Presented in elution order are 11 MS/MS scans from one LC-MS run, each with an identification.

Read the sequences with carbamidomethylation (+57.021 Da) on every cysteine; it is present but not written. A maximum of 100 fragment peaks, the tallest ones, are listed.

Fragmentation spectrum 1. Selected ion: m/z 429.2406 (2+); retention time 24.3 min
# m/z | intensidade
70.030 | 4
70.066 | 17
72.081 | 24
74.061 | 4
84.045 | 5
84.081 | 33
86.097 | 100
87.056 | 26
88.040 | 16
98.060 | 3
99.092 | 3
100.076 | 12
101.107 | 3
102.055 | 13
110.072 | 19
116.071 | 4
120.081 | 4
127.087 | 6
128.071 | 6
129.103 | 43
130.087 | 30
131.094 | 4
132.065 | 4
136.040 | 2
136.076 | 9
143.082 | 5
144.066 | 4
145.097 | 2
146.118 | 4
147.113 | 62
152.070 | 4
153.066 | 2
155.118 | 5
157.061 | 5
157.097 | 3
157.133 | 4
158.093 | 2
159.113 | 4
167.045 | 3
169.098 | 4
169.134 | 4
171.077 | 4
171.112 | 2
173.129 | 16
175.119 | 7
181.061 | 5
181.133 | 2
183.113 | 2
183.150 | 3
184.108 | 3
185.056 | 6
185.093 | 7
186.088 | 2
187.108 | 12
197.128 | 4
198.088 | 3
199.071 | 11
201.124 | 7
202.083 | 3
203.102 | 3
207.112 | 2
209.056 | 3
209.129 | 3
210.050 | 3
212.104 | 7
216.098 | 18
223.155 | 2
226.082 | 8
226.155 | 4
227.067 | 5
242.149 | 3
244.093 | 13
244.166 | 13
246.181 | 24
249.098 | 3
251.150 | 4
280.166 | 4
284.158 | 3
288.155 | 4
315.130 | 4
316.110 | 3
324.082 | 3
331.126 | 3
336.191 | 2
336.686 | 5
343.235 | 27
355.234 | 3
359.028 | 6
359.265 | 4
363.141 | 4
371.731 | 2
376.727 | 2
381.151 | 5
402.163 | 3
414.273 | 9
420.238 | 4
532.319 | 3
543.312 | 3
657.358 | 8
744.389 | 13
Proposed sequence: LSNEAPVK [high, 99%]
Modified residues: none; Chemical formula: C37H64N10O13; Precursor error: +1.4 ppm; Taxon: Caenorhabditis elegans
Peak labels: 147.11 (y_1) | 246.18 (y_2) | 343.24 (y_3) | 414.27 (y_4) | 543.31 (y_5) | 657.36 (y_6) | 744.39 (y_7) | 201.12 (b_2) | 129.10 (y_1-H2O) | 130.09 (y_1-NH3) | 183.11 (b_2-H2O) | 173.13 (a_2) | 420.24 (parent-H2O(2+)) | 169.10 (int AP) | 169.13 (int PV-CO) | 197.13 (int PV) | 202.08 (int SN) | 216.10 (int NE-CO) | 226.08 (int NE-H2O) | 244.09 (int NE) | 315.13 (int NEA) | 331.13 (int SNE) | 402.16 (int SNEA) | 70.07 (imm(P)) | 72.08 (imm(V)) | 84.05 (imm(E-H2O)) | 84.08 (imm(K-NH3)) | 86.10 (imm(L/I)) | 87.06 (imm(N)) | 101.11 (imm(K)) | 102.06 (imm(E))

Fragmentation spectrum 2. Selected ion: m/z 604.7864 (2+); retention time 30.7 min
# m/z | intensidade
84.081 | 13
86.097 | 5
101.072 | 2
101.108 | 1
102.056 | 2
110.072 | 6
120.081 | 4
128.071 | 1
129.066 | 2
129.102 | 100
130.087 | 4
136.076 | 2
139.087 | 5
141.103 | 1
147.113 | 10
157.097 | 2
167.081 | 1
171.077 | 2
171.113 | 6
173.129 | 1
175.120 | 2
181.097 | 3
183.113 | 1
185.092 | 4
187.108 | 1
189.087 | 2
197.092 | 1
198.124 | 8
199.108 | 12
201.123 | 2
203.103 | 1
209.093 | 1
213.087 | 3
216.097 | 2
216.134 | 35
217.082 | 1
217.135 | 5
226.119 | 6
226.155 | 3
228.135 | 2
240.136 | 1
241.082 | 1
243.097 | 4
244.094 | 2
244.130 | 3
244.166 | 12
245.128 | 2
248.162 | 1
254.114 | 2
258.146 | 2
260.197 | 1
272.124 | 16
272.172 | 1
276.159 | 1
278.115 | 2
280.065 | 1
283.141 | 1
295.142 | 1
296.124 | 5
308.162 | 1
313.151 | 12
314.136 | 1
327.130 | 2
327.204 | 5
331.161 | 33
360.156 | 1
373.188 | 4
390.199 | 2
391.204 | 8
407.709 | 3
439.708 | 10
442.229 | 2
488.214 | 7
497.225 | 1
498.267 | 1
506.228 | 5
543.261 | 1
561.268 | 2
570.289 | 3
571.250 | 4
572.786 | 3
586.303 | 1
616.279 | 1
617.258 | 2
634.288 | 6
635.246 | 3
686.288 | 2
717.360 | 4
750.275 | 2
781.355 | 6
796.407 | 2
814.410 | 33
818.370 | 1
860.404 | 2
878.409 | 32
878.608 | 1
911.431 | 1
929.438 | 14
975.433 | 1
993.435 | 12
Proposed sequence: SKDPFQDM(ox)PK [high, 99%]
Modified residues: oxidation on M8; Chemical formula: C52H81N13O18S; Precursor error: +3.2 ppm; Taxon: Caenorhabditis elegans
Peak labels: 147.11 (y_1) | 244.17 (y_2) | 391.20 (y_3) | 506.23 (y_4) | 634.29 (y_5) | 781.36 (y_6) | 878.41 (y_7) | 439.71 (y_7(2+)) | 993.44 (y_8) | 497.23 (y_8(2+)) | 561.27 (y_9(2+)) | 216.13 (b_2) | 331.16 (b_3) | 818.37 (b_7) | 129.10 (y_1-H2O) | 130.09 (y_1-NH3) | 226.16 (y_2-H2O) | 327.20 (y_3-CH4SO) | 373.19 (y_3-H2O) | 442.23 (y_4-CH4SO) | 488.21 (y_4-H2O) | 570.29 (y_5-CH4SO) | 616.28 (y_5-H2O) | 617.26 (y_5-NH3) | 717.36 (y_6-CH4SO) | 814.41 (y_7-CH4SO) | 860.40 (y_7-H2O) | 407.71 (y_7-CH4SO(2+)) | 929.44 (y_8-CH4SO) | 975.43 (y_8-H2O) | 198.12 (b_2-H2O) | 199.11 (b_2-NH3) | 313.15 (b_3-H2O) | 314.14 (b_3-NH3) | 572.79 (parent-CH4SO(2+)) | 185.09 (int DP-CO) | 213.09 (int DP) | 216.10 (int QD-CO) | 217.14 (int PF-CO) | 244.09 (int QD) | 244.13 (int KD) | 245.13 (int PF) | 360.16 (int DPF) | 635.25 (int PFQDM(ox)) | 84.08 (imm(K-NH3)) | 101.07 (imm(Q)) | 101.11 (imm(K)) | 120.08 (imm(F))

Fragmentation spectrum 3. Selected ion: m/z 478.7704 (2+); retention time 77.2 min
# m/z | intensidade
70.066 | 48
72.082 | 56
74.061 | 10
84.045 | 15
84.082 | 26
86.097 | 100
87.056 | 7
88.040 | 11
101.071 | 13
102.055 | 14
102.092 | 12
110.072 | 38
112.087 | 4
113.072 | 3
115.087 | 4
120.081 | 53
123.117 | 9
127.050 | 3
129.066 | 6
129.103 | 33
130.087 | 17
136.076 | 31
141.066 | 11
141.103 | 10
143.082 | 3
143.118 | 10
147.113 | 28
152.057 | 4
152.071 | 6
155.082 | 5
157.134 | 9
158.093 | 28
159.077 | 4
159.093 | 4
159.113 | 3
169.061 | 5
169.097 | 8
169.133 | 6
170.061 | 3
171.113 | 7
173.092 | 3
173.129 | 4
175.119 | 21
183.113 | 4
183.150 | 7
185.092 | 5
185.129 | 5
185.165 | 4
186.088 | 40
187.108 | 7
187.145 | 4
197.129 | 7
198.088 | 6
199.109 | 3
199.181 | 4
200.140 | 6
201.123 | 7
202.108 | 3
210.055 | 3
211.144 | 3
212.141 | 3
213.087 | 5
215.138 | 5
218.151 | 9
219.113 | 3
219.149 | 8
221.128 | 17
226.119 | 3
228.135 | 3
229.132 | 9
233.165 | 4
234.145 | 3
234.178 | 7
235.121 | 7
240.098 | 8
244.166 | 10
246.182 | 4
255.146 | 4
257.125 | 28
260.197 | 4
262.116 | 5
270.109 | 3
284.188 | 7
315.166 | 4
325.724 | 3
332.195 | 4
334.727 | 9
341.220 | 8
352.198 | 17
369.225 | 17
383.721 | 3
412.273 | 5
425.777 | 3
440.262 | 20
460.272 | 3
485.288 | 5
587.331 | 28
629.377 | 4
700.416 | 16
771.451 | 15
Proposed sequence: NAALFAPPR [high, 99%]
Modified residues: none; Chemical formula: C44H69N13O11; Precursor error: +2.4 ppm; Taxon: Caenorhabditis elegans
Peak labels: 175.12 (y_1) | 369.23 (y_3) | 440.26 (y_4) | 587.33 (y_5) | 700.42 (y_6) | 771.45 (y_7) | 186.09 (b_2) | 257.13 (b_3) | 255.15 (y_2-NH3) | 169.06 (b_2-NH3) | 240.10 (b_3-NH3) | 352.20 (b_4-H2O) | 87.06 (a_1) | 158.09 (a_2) | 229.13 (a_3) | 115.09 (int AA-CO) | 141.10 (int AP-CO) | 143.08 (int AA) | 157.13 (int AL-CO) | 169.10 (int AP) | 185.13 (int AL) | 219.11 (int FA) | 332.20 (int ALF) | 70.07 (imm(P)) | 86.10 (imm(L/I)) | 112.09 (imm(R-NH3)) | 120.08 (imm(F))

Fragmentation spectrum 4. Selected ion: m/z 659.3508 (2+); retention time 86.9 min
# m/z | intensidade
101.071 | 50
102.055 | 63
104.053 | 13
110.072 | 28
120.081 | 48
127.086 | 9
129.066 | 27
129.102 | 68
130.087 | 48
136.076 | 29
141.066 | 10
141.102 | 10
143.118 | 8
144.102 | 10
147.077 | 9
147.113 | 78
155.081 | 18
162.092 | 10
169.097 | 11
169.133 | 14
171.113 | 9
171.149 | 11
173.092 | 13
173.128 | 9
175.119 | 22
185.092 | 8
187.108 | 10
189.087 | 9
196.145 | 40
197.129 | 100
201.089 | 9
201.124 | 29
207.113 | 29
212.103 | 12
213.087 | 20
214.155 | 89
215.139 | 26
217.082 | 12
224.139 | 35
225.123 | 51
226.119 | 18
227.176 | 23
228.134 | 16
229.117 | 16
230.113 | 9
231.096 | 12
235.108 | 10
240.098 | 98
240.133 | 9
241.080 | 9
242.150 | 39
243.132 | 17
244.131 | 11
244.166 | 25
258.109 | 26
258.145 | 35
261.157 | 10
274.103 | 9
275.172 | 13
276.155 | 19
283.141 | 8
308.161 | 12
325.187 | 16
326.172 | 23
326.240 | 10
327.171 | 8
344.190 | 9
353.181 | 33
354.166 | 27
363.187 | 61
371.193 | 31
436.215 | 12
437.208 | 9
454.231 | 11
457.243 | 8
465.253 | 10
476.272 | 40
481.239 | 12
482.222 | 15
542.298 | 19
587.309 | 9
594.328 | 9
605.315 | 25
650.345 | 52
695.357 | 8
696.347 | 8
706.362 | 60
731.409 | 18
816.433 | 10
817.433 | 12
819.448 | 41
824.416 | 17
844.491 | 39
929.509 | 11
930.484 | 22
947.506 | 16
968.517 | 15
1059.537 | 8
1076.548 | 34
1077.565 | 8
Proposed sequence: QLEQLTELSEK [high, 99%]
Modified residues: none; Chemical formula: C56H96N14O22; Precursor error: +3.6 ppm
Peak labels: 147.11 (y_1) | 276.16 (y_2) | 363.19 (y_3) | 476.27 (y_4) | 605.32 (y_5) | 706.36 (y_6) | 819.45 (y_7) | 947.51 (y_8) | 1076.55 (y_9) | 242.15 (b_2) | 371.19 (b_3) | 129.10 (y_1-H2O) | 130.09 (y_1-NH3) | 258.15 (y_2-H2O) | 587.31 (y_5-H2O) | 930.48 (y_8-NH3) | 465.25 (y_8-H2O(2+)) | 224.14 (b_2-H2O) | 225.12 (b_2-NH3) | 353.18 (b_3-H2O) | 354.17 (b_3-NH3) | 481.24 (b_4-H2O) | 482.22 (b_4-NH3) | 594.33 (b_5-H2O) | 824.42 (b_7-H2O) | 101.07 (a_1) | 214.16 (a_2) | 650.35 (parent-H2O(2+)) | 173.13 (int LS-CO) | 189.09 (int SE-CO) | 197.13 (int LT-H2O) | 201.12 (int LS) | 213.09 (int TE-H2O) | 215.14 (int LT) | 217.08 (int SE) | 230.11 (int EQ-CO) | 231.10 (int TE) | 240.10 (int EQ-H2O) | 243.13 (int LE) | 258.11 (int EQ) | 102.06 (imm(E))

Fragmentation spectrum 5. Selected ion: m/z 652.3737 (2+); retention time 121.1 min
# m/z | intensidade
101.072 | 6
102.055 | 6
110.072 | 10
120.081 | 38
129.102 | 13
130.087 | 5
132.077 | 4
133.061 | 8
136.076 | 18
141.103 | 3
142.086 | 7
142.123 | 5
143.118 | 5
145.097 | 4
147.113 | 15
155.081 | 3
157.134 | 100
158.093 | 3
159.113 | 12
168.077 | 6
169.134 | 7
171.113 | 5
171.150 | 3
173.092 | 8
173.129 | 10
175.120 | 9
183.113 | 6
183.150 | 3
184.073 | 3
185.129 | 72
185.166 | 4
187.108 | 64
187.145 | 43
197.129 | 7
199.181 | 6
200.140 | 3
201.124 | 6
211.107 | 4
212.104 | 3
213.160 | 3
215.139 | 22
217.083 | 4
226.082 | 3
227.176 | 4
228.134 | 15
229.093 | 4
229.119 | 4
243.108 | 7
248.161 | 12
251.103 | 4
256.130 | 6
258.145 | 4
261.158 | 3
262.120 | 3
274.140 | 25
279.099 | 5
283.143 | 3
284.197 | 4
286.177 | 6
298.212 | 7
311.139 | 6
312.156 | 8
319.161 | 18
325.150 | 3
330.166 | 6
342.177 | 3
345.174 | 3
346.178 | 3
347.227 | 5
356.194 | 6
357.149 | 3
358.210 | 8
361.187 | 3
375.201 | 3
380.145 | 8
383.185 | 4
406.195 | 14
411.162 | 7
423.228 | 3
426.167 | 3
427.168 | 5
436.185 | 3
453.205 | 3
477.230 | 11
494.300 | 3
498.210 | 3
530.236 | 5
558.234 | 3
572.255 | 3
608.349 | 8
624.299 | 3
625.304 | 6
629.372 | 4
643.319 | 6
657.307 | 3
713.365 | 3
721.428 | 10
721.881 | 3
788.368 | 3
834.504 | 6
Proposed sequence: INNQLINFVTK [fairly high, 90%]
Modified residues: none; Chemical formula: C59H98N16O17; Precursor error: +2.5 ppm; Taxon: Caenorhabditis elegans
Peak labels: 147.11 (y_1) | 248.16 (y_2) | 347.23 (y_3) | 494.30 (y_4) | 608.35 (y_5) | 721.43 (y_6) | 834.50 (y_7) | 228.13 (b_2) | 342.18 (b_3) | 129.10 (y_1-H2O) | 130.09 (y_1-NH3) | 211.11 (b_2-NH3) | 325.15 (b_3-NH3) | 453.21 (b_4-NH3) | 200.14 (a_2) | 101.07 (imm(Q)) | 120.08 (imm(F))

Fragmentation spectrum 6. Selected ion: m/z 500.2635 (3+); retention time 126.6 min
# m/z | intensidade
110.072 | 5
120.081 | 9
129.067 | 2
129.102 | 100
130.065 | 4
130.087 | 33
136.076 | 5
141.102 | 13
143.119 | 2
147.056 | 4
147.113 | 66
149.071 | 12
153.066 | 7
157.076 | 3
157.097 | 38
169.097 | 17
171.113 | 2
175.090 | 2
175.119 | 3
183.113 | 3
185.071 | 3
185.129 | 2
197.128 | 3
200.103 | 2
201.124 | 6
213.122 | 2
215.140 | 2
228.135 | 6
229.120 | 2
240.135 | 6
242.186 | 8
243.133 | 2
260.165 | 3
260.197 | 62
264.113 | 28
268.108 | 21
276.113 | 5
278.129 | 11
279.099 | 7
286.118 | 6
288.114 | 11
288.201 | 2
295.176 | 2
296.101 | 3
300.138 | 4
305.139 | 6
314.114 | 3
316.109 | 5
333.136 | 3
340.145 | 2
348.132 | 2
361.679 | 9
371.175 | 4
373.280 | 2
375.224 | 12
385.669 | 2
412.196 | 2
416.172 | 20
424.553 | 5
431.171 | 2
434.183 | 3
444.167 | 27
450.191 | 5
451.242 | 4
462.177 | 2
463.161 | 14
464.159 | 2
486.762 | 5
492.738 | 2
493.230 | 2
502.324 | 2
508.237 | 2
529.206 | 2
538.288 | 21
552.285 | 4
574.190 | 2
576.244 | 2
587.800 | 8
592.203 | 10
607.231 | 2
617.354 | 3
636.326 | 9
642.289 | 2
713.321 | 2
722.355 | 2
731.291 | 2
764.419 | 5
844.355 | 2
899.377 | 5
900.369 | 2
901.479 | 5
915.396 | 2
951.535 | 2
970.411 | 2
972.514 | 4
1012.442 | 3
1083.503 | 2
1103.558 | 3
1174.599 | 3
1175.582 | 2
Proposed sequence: GVAPAMAHFDELLK [high, 99%]
Modified residues: none; Chemical formula: C68H107N17O19S; Precursor error: +2.5 ppm; Taxon: Caenorhabditis elegans
Peak labels: 147.11 (y_1) | 260.20 (y_2) | 373.28 (y_3) | 502.32 (y_4) | 617.35 (y_5) | 764.42 (y_6) | 901.48 (y_7) | 451.24 (y_7(2+)) | 972.51 (y_8) | 486.76 (y_8(2+)) | 1103.56 (y_9) | 552.29 (y_9(2+)) | 1174.60 (y_10) | 587.80 (y_10(2+)) | 636.33 (y_11(2+)) | 424.55 (y_11(3+)) | 157.10 (b_2) | 228.14 (b_3) | 130.09 (y_1-NH3) | 242.19 (y_2-H2O) | 129.10 (a_2) | 141.10 (int AP-CO) | 143.12 (int VA-CO) | 169.10 (int AP) | 171.11 (int VA) | 215.14 (int EL-CO) | 240.14 (int APA) | 243.13 (int EL) | 300.14 (int PAM) | 340.15 (int MAH) | 371.18 (int APAM) | 508.24 (int PAMAH) | 529.21 (int HFDE) | 110.07 (imm(H)) | 120.08 (imm(F))

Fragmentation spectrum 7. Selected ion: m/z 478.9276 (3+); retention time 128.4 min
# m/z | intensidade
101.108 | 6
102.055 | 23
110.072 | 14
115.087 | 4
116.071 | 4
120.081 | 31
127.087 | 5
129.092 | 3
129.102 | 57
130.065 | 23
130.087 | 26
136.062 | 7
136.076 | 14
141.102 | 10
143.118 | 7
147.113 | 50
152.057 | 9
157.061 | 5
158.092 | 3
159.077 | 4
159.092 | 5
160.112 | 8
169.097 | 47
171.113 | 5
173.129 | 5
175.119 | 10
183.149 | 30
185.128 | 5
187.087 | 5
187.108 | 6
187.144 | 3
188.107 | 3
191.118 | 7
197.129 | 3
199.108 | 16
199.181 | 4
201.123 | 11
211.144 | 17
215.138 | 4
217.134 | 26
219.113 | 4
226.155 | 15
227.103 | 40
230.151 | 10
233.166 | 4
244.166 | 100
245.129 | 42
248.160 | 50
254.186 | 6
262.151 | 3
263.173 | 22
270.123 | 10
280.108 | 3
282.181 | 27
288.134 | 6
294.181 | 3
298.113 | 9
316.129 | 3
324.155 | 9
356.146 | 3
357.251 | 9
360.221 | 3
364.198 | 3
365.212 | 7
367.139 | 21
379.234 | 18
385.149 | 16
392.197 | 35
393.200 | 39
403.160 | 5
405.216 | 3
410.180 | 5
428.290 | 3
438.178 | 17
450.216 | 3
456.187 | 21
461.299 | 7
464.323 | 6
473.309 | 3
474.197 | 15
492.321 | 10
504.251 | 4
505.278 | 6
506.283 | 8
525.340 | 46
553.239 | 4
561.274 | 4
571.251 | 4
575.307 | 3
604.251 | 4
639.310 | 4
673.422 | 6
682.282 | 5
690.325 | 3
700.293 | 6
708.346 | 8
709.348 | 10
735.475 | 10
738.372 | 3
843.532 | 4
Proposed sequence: EWSAPEPLPAIPK [high, 99%]
Modified residues: none; Chemical formula: C68H103N15O19; Precursor error: +3.8 ppm; Taxon: Caenorhabditis elegans
Peak labels: 147.11 (y_1) | 244.17 (y_2) | 357.25 (y_3) | 428.29 (y_4) | 525.34 (y_5) | 263.17 (y_5(2+)) | 735.48 (y_7) | 316.13 (b_2) | 403.16 (b_3) | 474.20 (b_4) | 571.25 (b_5) | 700.29 (b_6) | 129.10 (y_1-H2O) | 130.09 (y_1-NH3) | 226.16 (y_2-H2O) | 385.15 (b_3-H2O) | 456.19 (b_4-H2O) | 553.24 (b_5-H2O) | 682.28 (b_6-H2O) | 102.06 (a_1) | 288.13 (a_2) | 282.18 (int LPA) | 324.16 (int PEP) | 379.23 (int PLPA) | 492.32 (int PLPAI) | 101.11 (imm(K)) | 159.09 (imm(W))

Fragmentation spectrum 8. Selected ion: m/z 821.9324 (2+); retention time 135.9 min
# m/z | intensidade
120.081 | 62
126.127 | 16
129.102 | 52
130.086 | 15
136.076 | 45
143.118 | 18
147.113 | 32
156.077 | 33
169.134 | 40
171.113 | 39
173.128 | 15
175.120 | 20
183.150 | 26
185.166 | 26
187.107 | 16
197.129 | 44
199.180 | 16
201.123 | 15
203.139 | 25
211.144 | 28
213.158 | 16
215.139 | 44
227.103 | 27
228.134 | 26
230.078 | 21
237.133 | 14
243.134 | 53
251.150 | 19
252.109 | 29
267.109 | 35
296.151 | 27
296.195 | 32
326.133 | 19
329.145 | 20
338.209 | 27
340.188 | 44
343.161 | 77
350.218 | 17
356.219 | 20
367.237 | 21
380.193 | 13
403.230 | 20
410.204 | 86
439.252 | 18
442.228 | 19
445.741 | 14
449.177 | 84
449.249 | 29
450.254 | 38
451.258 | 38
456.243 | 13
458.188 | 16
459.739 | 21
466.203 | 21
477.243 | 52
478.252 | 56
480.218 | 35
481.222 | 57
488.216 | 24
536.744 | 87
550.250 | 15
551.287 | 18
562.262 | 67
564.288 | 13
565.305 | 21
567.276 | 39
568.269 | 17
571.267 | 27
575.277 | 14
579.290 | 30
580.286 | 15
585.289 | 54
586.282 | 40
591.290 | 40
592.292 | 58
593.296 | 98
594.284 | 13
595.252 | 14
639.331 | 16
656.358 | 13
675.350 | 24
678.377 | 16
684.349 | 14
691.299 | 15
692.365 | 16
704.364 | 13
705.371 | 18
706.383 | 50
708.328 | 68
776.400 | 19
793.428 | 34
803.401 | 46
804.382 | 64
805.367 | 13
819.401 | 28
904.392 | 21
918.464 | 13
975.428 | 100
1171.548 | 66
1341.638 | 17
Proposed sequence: KTEDTDDVAPVVAVAL [fairly high, 90%]
Modified residues: none; Chemical formula: C71H119N17O27; Precursor error: +2.5 ppm; Taxon: Caenorhabditis elegans
Peak labels: 203.14 (y_2) | 575.28 (b_5) | 904.39 (b_8) | 975.43 (b_9) | 488.22 (b_9(2+)) | 536.74 (b_10(2+)) | 1171.55 (b_11) | 586.28 (b_11(2+)) | 1341.64 (b_13)

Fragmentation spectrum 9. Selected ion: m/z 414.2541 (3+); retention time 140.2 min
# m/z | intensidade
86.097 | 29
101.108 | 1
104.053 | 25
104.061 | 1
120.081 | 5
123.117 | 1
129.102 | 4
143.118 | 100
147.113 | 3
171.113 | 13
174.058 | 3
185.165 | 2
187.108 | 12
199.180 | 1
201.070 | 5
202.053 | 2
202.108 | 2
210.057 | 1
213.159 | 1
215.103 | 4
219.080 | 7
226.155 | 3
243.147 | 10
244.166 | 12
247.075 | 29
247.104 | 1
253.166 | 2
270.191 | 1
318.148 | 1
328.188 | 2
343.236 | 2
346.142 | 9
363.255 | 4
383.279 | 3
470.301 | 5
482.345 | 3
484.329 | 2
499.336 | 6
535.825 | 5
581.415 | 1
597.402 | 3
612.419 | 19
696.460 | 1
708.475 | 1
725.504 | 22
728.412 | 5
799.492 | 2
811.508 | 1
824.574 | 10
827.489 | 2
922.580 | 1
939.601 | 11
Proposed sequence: GIMDVLIRVPK [high, 99%]
Modified residues: none; Chemical formula: C56H101N15O14S; Precursor error: +2.5 ppm
Peak labels: 147.11 (y_1) | 244.17 (y_2) | 343.24 (y_3) | 499.34 (y_4) | 612.42 (y_5) | 725.50 (y_6) | 363.26 (y_6(2+)) | 824.57 (y_7) | 939.60 (y_8) | 470.30 (y_8(2+)) | 535.83 (y_9(2+)) | 171.11 (b_2) | 129.10 (y_1-H2O) | 226.16 (y_2-H2O) | 708.48 (y_6-NH3) | 922.58 (y_8-NH3) | 143.12 (a_2) | 185.17 (int VL-CO) | 187.11 (int DV-CO) | 213.16 (int VL) | 215.10 (int DV) | 219.08 (int MD-CO) | 247.08 (int MD) | 270.19 (int IR) | 328.19 (int DVL) | 346.14 (int MDV) | 383.28 (int LIR) | 482.35 (int VLIR) | 86.10 (imm(L/I)) | 101.11 (imm(K)) | 104.05 (imm(M))

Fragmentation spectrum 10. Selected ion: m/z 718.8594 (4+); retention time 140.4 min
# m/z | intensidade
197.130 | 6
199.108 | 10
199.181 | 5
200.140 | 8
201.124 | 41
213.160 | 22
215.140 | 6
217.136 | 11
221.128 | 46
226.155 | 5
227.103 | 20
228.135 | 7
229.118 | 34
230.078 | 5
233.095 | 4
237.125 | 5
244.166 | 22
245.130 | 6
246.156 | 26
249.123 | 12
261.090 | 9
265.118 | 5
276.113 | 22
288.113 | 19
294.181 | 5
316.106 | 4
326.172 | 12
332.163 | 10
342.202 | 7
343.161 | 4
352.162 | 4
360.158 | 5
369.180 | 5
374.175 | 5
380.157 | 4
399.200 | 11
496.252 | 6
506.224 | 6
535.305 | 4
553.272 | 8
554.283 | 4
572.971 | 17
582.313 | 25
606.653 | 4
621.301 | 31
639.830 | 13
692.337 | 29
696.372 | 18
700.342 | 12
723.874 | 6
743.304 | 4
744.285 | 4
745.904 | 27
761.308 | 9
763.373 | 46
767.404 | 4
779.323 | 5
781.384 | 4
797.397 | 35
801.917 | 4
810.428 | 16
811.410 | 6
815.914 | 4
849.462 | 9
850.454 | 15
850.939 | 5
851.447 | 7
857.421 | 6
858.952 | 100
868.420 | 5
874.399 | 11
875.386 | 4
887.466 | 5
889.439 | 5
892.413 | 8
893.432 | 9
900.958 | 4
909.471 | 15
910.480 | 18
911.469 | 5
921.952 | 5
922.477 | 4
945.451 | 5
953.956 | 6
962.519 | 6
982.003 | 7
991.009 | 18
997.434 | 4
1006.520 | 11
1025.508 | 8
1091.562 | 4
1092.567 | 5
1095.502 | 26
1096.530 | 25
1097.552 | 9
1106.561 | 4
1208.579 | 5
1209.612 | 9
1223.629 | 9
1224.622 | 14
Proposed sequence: QVYDDGTLYTPEVLDMTTEELRKR [fairly high, 90%]
Modified residues: none; Chemical formula: C124H198N32O44S; Precursor error: +4.3 ppm; Taxon: Caenorhabditis elegans
Peak labels: 582.31 (y_9(2+)) | 639.83 (y_10(2+)) | 696.37 (y_11(2+)) | 745.90 (y_12(2+)) | 810.43 (y_13(2+)) | 858.95 (y_14(2+)) | 572.97 (y_14(3+)) | 909.47 (y_15(2+)) | 606.65 (y_15(3+)) | 991.01 (y_16(2+)) | 228.14 (b_2) | 506.22 (b_4) | 779.32 (b_7) | 892.41 (b_8) | 801.92 (y_13-NH3(2+)) | 900.96 (y_15-NH3(2+)) | 982.00 (y_16-H2O(2+)) | 374.18 (b_3-NH3) | 761.31 (b_7-H2O) | 874.40 (b_8-H2O) | 875.39 (b_8-NH3) | 200.14 (a_2) | 326.17 (int PEV) | 342.20 (int EVL) | 360.16 (int LDM) | 554.28 (int PEVLD)

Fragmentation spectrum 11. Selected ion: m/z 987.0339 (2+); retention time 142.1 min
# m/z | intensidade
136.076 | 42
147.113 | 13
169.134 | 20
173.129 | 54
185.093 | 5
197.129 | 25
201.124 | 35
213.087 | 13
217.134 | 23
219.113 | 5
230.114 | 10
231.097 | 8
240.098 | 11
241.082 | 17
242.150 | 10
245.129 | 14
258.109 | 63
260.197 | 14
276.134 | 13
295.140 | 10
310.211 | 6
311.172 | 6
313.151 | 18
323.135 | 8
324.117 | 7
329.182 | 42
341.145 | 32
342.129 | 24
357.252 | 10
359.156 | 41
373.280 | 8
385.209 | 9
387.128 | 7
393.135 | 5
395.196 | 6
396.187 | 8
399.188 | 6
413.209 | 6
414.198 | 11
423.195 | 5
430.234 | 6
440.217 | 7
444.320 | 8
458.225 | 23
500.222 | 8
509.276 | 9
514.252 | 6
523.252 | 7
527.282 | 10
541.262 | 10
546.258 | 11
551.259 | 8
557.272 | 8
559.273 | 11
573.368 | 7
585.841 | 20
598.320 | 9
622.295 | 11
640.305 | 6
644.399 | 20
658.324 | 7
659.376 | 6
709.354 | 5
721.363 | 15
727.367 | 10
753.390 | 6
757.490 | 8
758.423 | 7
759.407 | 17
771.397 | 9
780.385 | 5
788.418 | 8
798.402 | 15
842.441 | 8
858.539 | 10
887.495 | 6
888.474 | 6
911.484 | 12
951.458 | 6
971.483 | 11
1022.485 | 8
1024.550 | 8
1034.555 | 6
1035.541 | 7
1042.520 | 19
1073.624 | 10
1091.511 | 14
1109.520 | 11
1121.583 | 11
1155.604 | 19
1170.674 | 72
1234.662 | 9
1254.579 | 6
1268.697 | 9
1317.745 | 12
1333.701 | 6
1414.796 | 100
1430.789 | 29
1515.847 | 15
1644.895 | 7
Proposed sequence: SIQETPFPSQTIAEALIK [high, 99%]
Modified residues: none; Chemical formula: C89H145N21O29; Precursor error: +0.8 ppm; Taxon: Caenorhabditis elegans
Peak labels: 147.11 (y_1) | 260.20 (y_2) | 373.28 (y_3) | 444.32 (y_4) | 573.37 (y_5) | 644.40 (y_6) | 757.49 (y_7) | 858.54 (y_8) | 1073.62 (y_10) | 1170.67 (y_11) | 585.84 (y_11(2+)) | 1317.75 (y_12) | 659.38 (y_12(2+)) | 1414.80 (y_13) | 1515.85 (y_14) | 758.42 (y_14(2+)) | 1644.90 (y_15) | 201.12 (b_2) | 329.18 (b_3) | 458.23 (b_4) | 559.27 (b_5) | 311.17 (b_3-H2O) | 440.22 (b_4-H2O) | 541.26 (b_5-H2O) | 173.13 (a_2) | 430.23 (a_4) | 295.14 (int PSQ-H2O) | 313.15 (int PSQ) | 341.15 (int QET-H2O) | 359.16 (int QET) | 385.21 (int IAEA) | 414.20 (int PSQT) | 527.28 (int PSQTI) | 557.27 (int PFPSQ) | 598.32 (int PSQTIA) | 658.32 (int PFPSQT)

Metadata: Organisms in this study: Caenorhabditis elegans and Homo sapiens. Cleavage enzyme: trypsin. MS2 spectra: HCD, acquired on Q Exactive HF.